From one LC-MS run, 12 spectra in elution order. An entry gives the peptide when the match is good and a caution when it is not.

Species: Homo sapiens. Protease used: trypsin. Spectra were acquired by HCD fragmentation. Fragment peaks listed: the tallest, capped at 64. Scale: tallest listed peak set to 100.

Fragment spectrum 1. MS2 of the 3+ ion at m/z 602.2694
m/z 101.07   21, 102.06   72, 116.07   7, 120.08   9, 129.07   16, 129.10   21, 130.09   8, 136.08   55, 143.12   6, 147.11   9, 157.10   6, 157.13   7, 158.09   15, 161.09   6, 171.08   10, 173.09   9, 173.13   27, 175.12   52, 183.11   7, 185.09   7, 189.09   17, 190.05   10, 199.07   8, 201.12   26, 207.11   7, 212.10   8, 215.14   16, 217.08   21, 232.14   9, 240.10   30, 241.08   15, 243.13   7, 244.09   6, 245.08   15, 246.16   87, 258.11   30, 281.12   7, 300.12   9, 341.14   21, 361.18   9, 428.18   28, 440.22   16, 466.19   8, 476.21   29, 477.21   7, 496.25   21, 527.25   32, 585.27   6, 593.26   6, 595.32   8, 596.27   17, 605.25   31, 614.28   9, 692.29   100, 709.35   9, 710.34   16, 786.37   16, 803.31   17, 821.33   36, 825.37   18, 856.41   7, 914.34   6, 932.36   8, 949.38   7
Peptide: SPNEVSLEQESEDDAR [99%]
Modified residues: none
Elemental formula: C71H113N21O34
Explained intensity: 75%
From protein: FERM, ARHGEF and pleckstrin domain-containing protein 2 (FARP2, O94887)
Precursor neutral mass: 1803.786 Da
Fragment assignments:
- immonium Q, 101.07
- immonium E, 102.06
- a2, 157.10
- y1-NH3, 158.09
- int SL-CO, 173.13
- y1, 175.12
- int SL-H2O, 183.11
- b2, 185.09
- int ES-CO, 189.09
- int ES-H2O, 199.07
- int SL, 201.12
- int PN, 212.10
- int LE-CO, 215.14
- int ES, 217.08
- int EQ-H2O, 240.10
- int LE, 243.13
- int NE, 244.09
- int ED, 245.08
- y2, 246.16
- int EQ, 258.11
- b3-H2O, 281.12
- int PNE, 341.14
- y3, 361.18
- b4, 428.18
- int PNEV, 440.22
- y8-H2O^2, 466.19
- y4, 476.21
- b5, 527.25
- y10^2, 596.27
- y5, 605.25
- b6, 614.28
- y6, 692.29
- b7-H2O, 709.35
- b7-NH3, 710.34
- y7-H2O, 803.31
- y7, 821.33
- b8, 856.41
- y8-NH3, 932.36
- y8, 949.38

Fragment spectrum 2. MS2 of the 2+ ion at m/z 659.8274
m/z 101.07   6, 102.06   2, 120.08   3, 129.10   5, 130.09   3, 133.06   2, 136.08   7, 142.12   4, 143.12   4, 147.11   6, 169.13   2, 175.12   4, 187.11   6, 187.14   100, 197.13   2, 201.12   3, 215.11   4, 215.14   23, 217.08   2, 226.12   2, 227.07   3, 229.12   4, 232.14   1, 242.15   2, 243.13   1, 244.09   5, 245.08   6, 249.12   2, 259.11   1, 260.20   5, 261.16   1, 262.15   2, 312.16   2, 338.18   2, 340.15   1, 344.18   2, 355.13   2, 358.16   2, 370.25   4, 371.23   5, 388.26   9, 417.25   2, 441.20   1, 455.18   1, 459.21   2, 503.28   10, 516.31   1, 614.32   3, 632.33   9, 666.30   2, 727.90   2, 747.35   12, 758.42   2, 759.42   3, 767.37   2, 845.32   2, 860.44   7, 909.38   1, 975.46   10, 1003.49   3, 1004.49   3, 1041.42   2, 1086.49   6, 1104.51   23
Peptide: TIEDLDEN[Deamidated]QLK [99%]
Modified residues: deamidation on N8
Elemental formula: C55H91N13O24
Explained intensity: 79%
From protein: Damage-control phosphatase ARMT1 (ARMT1, Q9H993)
Precursor neutral mass: 1317.640 Da
Fragment assignments:
- immonium Q, 101.07
- immonium E, 102.06
- y1-H2O, 129.10
- y1-NH3, 130.09
- y1, 147.11
- a2, 187.14
- b2-H2O, 197.13
- int DL-CO, 201.12
- b2, 215.14
- int ED-CO, 217.08
- int ED-H2O, 227.07
- int DL, 229.12
- int QL, 242.15
- int IE, 243.13
- int N[Deamidated]Q, 244.09
- int ED, 245.08
- y2, 260.20
- int IED-H2O, 340.15
- b3, 344.18
- int IED, 358.16
- y3-H2O, 370.25
- y3-NH3, 371.23
- y3, 388.26
- b4-H2O, 441.20
- b4, 459.21
- y4, 503.28
- y5-H2O, 614.32
- y5, 632.33
- y6, 747.35
- y7, 860.44
- y8, 975.46
- y9-H2O, 1086.49
- y9, 1104.51

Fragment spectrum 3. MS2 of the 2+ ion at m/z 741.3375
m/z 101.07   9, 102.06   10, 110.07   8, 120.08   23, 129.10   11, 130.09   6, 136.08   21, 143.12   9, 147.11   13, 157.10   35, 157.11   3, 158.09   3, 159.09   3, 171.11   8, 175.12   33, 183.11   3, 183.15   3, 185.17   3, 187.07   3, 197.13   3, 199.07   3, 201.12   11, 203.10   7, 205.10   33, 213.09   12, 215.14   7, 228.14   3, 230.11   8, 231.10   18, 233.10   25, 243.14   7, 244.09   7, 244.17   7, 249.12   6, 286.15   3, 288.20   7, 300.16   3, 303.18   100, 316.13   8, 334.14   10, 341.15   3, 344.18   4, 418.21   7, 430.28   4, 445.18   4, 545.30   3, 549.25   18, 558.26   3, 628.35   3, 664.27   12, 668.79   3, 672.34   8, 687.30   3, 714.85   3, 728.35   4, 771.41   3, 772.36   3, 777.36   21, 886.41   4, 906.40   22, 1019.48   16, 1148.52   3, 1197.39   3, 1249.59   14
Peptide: TMTELEIDMN[Deamidated]QR [98%]
Modified residues: deamidation on N10
Elemental formula: C59H100N16O24S2
Explained intensity: 61%
From protein: Ubiquitin carboxyl-terminal hydrolase 5 (USP5, P45974)
Precursor neutral mass: 1480.660 Da
Fragment assignments:
- immonium Q, 101.07
- immonium E, 102.06
- y1-H2O, 157.11
- y1-NH3, 158.09
- y1, 175.12
- int TE-CO, 203.10
- a2, 205.10
- int TE-H2O, 213.09
- int EL-CO, 215.14
- int TE, 231.10
- b2, 233.10
- int EL, 243.14
- int N[Deamidated]Q, 244.09
- y2-NH3, 286.15
- y2, 303.18
- b3-H2O, 316.13
- b3, 334.14
- int TEL, 344.18
- y3, 418.21
- b4-H2O, 445.18
- y4, 549.25
- b5-H2O, 558.26
- y5, 664.27
- b6-H2O, 687.30
- y6, 777.36
- y7, 906.40
- y8, 1019.48
- y9, 1148.52

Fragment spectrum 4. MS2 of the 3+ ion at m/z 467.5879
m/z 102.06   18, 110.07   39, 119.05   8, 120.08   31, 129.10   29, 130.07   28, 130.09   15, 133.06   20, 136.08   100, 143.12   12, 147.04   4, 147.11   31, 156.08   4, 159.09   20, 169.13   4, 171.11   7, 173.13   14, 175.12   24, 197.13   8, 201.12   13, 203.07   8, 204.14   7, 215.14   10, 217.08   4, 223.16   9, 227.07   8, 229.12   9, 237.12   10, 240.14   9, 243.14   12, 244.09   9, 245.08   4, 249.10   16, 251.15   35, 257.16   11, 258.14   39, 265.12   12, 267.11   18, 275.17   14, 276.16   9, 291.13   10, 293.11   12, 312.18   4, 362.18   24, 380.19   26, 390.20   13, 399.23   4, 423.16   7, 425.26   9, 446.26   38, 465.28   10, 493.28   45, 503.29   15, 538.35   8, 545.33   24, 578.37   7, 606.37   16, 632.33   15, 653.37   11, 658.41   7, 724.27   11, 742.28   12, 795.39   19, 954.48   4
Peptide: HLEIIYEIN[Deamidated]QK [98%]
Modified residues: deamidation on N9
Elemental formula: C64H101N15O20
Explained intensity: 59%
From protein: Glycogen phosphorylase, liver form (PYGL, P06737)
Precursor neutral mass: 1399.742 Da
Fragment assignments:
- immonium E, 102.06
- immonium H, 110.07
- y1-H2O, 129.10
- y1-NH3, 130.09
- immonium Y, 136.08
- y1, 147.11
- int IN[Deamidated]-CO, 201.12
- int LE-CO, 215.14
- a2, 223.16
- int IN[Deamidated], 229.12
- int LE, 243.14
- int N[Deamidated]Q, 244.09
- b2, 251.15
- y2-H2O, 257.16
- y2-NH3, 258.14
- int YE-CO, 265.12
- y2, 275.17
- int YE, 293.11
- b3-H2O, 362.18
- b3, 380.19
- y3, 390.20
- a4, 465.28
- b4, 493.28
- y4, 503.29
- a5, 578.37
- b5, 606.37
- y5, 632.33
- y6, 795.39

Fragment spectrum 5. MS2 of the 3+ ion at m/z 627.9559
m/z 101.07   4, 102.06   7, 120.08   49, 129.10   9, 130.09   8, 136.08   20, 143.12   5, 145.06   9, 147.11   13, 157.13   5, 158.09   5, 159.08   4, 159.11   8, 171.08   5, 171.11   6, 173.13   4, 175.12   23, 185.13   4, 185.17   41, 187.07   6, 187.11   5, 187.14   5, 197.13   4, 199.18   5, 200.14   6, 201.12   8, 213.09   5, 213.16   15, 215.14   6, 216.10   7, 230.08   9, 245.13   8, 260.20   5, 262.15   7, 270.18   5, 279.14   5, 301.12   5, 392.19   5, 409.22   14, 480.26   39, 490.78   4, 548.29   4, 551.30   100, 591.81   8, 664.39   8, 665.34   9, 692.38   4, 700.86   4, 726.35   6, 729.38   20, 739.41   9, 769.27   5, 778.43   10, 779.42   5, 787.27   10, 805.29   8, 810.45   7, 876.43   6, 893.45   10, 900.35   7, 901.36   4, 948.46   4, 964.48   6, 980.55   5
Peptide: SGAN[Deamidated]DEETLADNIAAFSR [99%]
Modified residues: deamidation on N4
Elemental formula: C77H120N22O33
Explained intensity: 57%
From protein: 2-Hydroxyacid oxidase 1 (HAO1, Q9UJM8)
Precursor neutral mass: 1880.846 Da
Fragment assignments:
- immonium E, 102.06
- immonium F, 120.08
- b2, 145.06
- int LA-CO, 157.13
- y1-NH3, 158.09
- int AN[Deamidated]-CO, 159.08
- y1, 175.12
- int LA, 185.13
- int AN[Deamidated], 187.07
- int TL-CO, 187.14
- int TL-H2O, 197.13
- int TL, 215.14
- b3, 216.10
- int DN, 230.08
- y2-NH3, 245.13
- y2, 262.15
- int ADN, 301.12
- y3-NH3, 392.19
- y3, 409.22
- y4, 480.26
- y5, 551.30
- y6, 664.39
- y7, 778.43
- b8-H2O, 787.27
- b8, 805.29
- y8-NH3, 876.43
- y8, 893.45
- y9, 964.48

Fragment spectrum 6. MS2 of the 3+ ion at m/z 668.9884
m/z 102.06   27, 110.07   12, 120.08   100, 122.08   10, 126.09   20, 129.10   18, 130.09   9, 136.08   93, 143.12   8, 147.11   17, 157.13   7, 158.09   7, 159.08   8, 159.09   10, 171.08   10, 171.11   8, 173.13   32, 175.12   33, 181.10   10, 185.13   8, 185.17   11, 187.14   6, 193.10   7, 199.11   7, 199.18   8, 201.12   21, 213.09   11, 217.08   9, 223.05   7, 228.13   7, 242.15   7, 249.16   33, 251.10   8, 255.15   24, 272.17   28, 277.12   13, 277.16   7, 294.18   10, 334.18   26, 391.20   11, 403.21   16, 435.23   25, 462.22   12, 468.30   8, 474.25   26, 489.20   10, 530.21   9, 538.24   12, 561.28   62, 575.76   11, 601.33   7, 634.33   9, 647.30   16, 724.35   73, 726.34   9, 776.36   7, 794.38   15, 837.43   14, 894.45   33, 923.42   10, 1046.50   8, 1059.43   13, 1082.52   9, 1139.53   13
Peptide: [Acetyl]-YKTPDFESTGLYSAMPR [99%]
Modified residues: acetylation on the N-terminus
Elemental formula: C90H133N21O29S
Explained intensity: 70%
From protein: Glycine amidinotransferase, mitochondrial (GATM, P50440)
Precursor neutral mass: 2003.943 Da
Fragment assignments:
- immonium E, 102.06
- immonium F, 120.08
- immonium Y, 136.08
- int GL-CO, 143.12
- y1-NH3, 158.09
- b2-NH3^2, 159.08
- int GL, 171.11
- y1, 175.12
- int TP-H2O, 181.10
- int TP, 199.11
- int PD, 213.09
- int ES, 217.08
- int LY-CO, 249.16
- int YS, 251.10
- y2-NH3, 255.15
- y2, 272.17
- int FE, 277.12
- int LY, 277.16
- b2, 334.18
- y3, 403.21
- b3, 435.23
- b7^2, 462.22
- y4, 474.25
- int PDFE, 489.20
- y5, 561.28
- b10-H2O^2, 575.76
- b5, 647.30
- y6, 724.35
- b6-H2O, 776.36
- b6, 794.38
- y7, 837.43
- y8, 894.45
- b7, 923.42
- y10, 1082.52

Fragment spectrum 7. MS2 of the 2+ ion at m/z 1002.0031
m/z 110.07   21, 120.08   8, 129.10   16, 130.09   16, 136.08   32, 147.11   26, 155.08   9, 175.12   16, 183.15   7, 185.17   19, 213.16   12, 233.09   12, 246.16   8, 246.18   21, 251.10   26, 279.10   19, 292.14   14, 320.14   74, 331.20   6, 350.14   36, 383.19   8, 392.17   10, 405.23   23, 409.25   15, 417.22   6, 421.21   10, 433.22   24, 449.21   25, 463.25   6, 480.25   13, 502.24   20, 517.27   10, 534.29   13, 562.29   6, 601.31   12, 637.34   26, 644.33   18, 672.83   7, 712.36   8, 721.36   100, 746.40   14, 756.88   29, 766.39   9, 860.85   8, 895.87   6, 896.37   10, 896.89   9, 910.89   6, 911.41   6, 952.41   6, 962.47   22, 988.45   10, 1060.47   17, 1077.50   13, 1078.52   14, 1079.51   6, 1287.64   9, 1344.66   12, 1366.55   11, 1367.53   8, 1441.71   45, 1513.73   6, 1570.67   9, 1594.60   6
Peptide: VLN[Deamidated]YAPGPLDTDMQQLAR [99%]
Modified residues: deamidation on N3
Elemental formula: C87H139N23O29S
Explained intensity: 44%
From protein: Sepiapterin reductase (SPR, P35270)
Precursor neutral mass: 2001.992 Da
Fragment assignments:
- immonium Y, 136.08
- y1, 175.12
- a2, 185.17
- b2, 213.16
- y2, 246.16
- int N[Deamidated]YA, 350.14
- int GPLD, 383.19
- int PGPLD, 480.25
- a5, 534.29
- b5, 562.29
- y11^2, 644.33
- y12^2, 672.83
- y13-H2O^2, 712.36
- y13^2, 721.36
- y6, 746.40
- y14^2, 756.88
- y8, 962.47
- y9-NH3, 1060.47
- y9, 1077.50
- y11, 1287.64
- y12, 1344.66
- y13, 1441.71

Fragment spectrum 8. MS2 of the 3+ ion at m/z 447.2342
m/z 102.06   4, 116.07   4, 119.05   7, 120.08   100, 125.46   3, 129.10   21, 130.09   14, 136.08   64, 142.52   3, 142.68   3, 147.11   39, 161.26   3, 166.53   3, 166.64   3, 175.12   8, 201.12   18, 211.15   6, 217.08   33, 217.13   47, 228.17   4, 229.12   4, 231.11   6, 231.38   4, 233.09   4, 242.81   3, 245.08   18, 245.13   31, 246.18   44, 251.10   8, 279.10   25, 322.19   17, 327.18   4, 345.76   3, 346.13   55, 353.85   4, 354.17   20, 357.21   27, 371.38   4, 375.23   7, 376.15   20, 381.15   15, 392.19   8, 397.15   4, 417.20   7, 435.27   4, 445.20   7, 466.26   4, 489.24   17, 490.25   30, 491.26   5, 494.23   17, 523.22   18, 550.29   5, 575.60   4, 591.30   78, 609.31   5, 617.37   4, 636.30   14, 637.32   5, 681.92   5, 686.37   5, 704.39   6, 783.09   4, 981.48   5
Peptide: YDLPFITDEVK [99%]
Modified residues: none
Elemental formula: C63H94N12O20
Explained intensity: 76%
From protein: Microsomal triglyceride transfer protein large subunit (MTTP, P55157)
Precursor neutral mass: 1338.681 Da
Fragment assignments:
- immonium E, 102.06
- immonium F, 120.08
- y1-H2O, 129.10
- y1-NH3, 130.09
- immonium Y, 136.08
- y1, 147.11
- int DL-CO, 201.12
- int LP, 211.15
- int TD, 217.08
- int PF-CO, 217.13
- y2-H2O, 228.17
- int DL, 229.12
- int DE, 245.08
- int PF, 245.13
- y2, 246.18
- a2, 251.10
- b2, 279.10
- int TDE, 346.13
- y3-H2O, 357.21
- y3, 375.23
- b3, 392.19
- int TDEV, 445.20
- b4, 489.24
- y4, 490.25
- y5, 591.30
- b5, 636.30
- y6-H2O, 686.37
- y6, 704.39

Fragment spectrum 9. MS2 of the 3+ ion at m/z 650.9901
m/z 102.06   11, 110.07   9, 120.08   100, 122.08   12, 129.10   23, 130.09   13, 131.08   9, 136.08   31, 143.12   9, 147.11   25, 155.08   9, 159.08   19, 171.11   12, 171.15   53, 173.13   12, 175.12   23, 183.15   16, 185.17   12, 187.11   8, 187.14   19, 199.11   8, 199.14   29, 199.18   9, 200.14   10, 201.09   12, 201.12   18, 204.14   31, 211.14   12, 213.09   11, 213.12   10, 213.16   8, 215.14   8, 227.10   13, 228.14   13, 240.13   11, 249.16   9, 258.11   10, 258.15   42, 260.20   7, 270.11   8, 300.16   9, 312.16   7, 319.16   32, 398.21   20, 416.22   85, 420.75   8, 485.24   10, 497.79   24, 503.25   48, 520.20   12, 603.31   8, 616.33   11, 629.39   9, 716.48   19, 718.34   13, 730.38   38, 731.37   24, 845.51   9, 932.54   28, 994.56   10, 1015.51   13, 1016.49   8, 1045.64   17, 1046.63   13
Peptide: VVAEGFDFAN[Deamidated]GINISPDGK [99%]
Modified residues: deamidation on N10
Elemental formula: C87H131N21O30
Explained intensity: 59%
From protein: Serum paraoxonase/arylesterase 1 (PON1, P27169)
Precursor neutral mass: 1949.948 Da
Fragment assignments:
- immonium E, 102.06
- immonium F, 120.08
- y1-H2O, 129.10
- y1-NH3, 130.09
- int VA-CO, 143.12
- y1, 147.11
- int VA, 171.11
- a2, 171.15
- int IS-CO, 173.13
- y2-NH3, 187.11
- b2, 199.14
- int IN-CO, 200.14
- int AE, 201.09
- int IS, 201.12
- y2, 204.14
- int PD, 213.09
- int IN, 228.14
- int AEG, 258.11
- int PDG, 270.11
- y6-NH3^2, 300.16
- y3, 319.16
- y4-H2O, 398.21
- y4, 416.22
- y5-H2O, 485.24
- y5, 503.25
- b6, 603.31
- y6, 616.33
- b7, 718.34
- y7, 730.38
- y10, 1015.51

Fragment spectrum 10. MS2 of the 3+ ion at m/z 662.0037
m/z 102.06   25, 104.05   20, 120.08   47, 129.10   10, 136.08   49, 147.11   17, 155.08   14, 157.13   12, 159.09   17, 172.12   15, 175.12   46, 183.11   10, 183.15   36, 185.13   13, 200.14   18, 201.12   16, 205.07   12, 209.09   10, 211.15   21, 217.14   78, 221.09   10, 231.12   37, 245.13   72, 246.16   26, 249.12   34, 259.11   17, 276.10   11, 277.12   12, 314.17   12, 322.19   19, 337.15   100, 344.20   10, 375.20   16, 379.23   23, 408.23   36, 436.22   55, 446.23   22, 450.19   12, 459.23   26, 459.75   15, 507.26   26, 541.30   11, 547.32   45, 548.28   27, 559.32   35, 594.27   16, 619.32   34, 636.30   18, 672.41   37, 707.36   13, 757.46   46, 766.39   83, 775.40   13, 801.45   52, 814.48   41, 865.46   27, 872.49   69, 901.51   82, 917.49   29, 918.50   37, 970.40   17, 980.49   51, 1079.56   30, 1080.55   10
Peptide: YGMTEIGM[Oxidation]ALSGPLTTAVR [60%] / YGM[Oxidation]TEIGMALSGPLTTAVR [30%]
These differ only in where the modification sits.
From protein: Malonate--CoA ligase ACSF3, mitochondrial (ACSF3, Q4G176)
Precursor neutral mass: 1982.989 Da
Fragment assignments under the best match:
- immonium E, 102.06
- immonium M, 104.05
- immonium Y, 136.08
- y1, 175.12
- b2, 221.09
- int GM[Oxidation]A, 276.10
- y7^2, 379.23
- y5, 547.32
- y7, 757.46
- y8, 814.48
- y9, 901.51
- b9, 970.40

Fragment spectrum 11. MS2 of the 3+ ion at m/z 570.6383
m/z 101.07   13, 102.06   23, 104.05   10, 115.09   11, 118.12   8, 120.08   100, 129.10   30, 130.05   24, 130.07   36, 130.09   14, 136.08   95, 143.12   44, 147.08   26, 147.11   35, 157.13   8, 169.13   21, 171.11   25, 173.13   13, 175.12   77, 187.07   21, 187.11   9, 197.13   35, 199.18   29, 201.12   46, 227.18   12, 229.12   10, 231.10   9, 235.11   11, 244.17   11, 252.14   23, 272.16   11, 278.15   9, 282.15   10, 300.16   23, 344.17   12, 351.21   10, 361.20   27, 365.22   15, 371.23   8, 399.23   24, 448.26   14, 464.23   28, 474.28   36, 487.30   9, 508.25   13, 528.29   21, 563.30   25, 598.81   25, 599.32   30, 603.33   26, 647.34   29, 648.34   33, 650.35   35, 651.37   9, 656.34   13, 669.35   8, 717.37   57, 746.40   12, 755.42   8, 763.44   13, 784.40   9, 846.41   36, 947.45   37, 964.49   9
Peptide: Q[Deamidated]GIVPPGLTENELWR [99%]
Modified residues: deamidation on Q1
Elemental formula: C77H120N20O24
Explained intensity: 40%
From protein: Sideroflexin-1 (SFXN1, Q9H9B4)
Precursor neutral mass: 1708.893 Da
Fragment assignments:
- a1, 102.06
- y1, 175.12
- b2, 187.07
- int PPG, 252.14
- a3, 272.16
- b3-H2O, 282.15
- b3, 300.16
- y2-NH3, 344.17
- int VPPG, 351.21
- y2, 361.20
- int PPGL, 365.22
- a4, 371.23
- b4, 399.23
- y3, 474.28
- y10-H2O^2, 598.81
- y4, 603.33
- y11-H2O^2, 647.34
- b7, 650.35
- y11^2, 656.34
- y5, 717.37
- b8-NH3, 746.40
- b8, 763.44
- y6, 846.41
- y7, 947.45

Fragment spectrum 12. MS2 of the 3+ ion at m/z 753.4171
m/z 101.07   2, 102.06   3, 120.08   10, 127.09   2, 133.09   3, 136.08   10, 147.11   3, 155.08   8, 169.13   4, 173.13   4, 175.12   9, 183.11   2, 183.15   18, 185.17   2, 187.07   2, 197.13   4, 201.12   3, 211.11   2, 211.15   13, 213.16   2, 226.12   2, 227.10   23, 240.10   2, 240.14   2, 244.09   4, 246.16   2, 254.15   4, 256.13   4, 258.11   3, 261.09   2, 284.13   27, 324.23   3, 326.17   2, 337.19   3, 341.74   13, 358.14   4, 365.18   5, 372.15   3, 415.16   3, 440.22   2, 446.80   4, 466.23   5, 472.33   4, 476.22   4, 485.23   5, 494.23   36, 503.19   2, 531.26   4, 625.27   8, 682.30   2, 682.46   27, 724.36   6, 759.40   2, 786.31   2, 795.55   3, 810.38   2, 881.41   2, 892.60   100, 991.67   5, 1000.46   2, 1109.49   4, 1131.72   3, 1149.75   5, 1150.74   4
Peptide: [Gln->pyro-Glu]-QVGPEMGGEQLGTVPLPILLAR [99%]
Modified residues: cyclisation to pyroglutamate on the N-terminus
Elemental formula: C101H168N26O30S
Explained intensity: 84%
From protein: Mitoguardin 2 (MIGA2, Q7L4E1)
Precursor neutral mass: 2257.229 Da
Fragment assignments:
- immonium Q, 101.07
- immonium E, 102.06
- int GP-CO, 127.09
- int GP, 155.08
- int VP-CO, 169.13
- int TV-CO, 173.13
- y1, 175.12
- a2, 183.11
- int PL-CO, 183.15
- int GE, 187.07
- int VP, 197.13
- int TV, 201.12
- b2, 211.11
- int PL, 211.15
- int PE, 227.10
- int EQ-H2O, 240.10
- a3, 240.14
- int GGE, 244.09
- y2, 246.16
- int VGP, 254.15
- int EQ, 258.11
- int EM, 261.09
- int GPE, 284.13
- int LPI, 324.23
- a4, 337.19
- y6^2, 341.74
- int PEM, 358.14
- b4, 365.18
- int GGEQ, 372.15
- int GPEM, 415.16
- y8^2, 446.80
- a5, 466.23
- y4, 472.33
- b5-H2O, 476.22
- b5, 494.23
- b6, 625.27
- y6, 682.46
- y7, 795.55
- y8, 892.60
- y9, 991.67
- b11, 1109.49
- y11-H2O, 1131.72